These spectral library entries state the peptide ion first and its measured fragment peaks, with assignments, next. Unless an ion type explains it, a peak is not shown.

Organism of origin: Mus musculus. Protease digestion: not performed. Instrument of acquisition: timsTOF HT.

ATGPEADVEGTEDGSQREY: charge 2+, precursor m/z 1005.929
227.10 19 internal-PE
429.22 31 internal-GSQR
456.21 24 b5
467.22 41 y3
527.25 33 b6
595.29 31 y4
635.76 24 y11++
642.27 31 b7
741.34 96 b8
850.87 31 b17++
854.36 24 y7
870.37 18 b9
906.38 17 b18-H2O++
919.88 64 y17++
920.38 100 y17++ iso1
970.43 27 y18++
996.93 41 prec-H2O++
997.42 49 prec-NH3++
Conf.: high, 99%

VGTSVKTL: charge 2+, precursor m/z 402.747
327.17 28 b4-H2O
344.21 15 y7-H2O++
345.17 9 b4
361.24 25 y3
393.74 8 prec-H2O++
416.25 24 internal-TSVK
442.30 8 y4-H2O
460.31 24 y4
547.35 11 y5
630.38 7 y6-H2O
648.39 11 y6
687.40 51 y7-H2O
705.41 100 y7
Conf.: high, 99%